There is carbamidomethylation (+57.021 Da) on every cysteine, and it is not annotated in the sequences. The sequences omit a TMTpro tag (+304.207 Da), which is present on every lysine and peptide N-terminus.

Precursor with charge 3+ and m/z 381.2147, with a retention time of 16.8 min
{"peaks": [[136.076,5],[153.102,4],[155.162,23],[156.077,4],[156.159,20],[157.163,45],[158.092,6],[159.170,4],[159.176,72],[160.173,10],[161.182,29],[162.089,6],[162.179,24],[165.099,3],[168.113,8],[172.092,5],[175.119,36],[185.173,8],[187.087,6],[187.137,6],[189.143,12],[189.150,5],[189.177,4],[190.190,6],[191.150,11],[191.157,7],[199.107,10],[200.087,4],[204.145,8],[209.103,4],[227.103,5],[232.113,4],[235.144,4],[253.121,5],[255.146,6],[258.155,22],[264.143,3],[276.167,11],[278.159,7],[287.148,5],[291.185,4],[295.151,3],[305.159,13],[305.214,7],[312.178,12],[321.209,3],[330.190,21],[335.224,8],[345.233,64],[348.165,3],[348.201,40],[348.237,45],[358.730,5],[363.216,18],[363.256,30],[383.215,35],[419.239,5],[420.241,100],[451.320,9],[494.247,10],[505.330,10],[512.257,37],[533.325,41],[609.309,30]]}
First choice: DLPEAHR
Assignment confidence: confident, 99%
Calculated mass: 1140.6212 Da
Precursor mass error: +0.9 ppm
Intensity explained: 33%
Protein match: Alanine--tRNA ligase, mitochondrial (Aars2, Q14CH7)
Protein positions: 808-814
Species: Mus musculus
Order taken from the database: none
Peak identities:
158.092	y1-NH3
175.119	y1
295.151	y2-NH3
305.159	y5^2
305.214	whole tag
312.178	y2
383.215	y3
420.241	b1
494.247	y4-H2O
505.330	a2
512.257	y4
533.325	b2
609.309	y5

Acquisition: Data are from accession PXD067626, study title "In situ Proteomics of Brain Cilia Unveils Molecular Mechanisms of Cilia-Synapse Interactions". Species: Mus musculus. The sample: extract: streptavidin-enriched biotinylated proteins; fraction: fraction 2. Cleavage enzyme: trypsin. Fragmentation | HCD.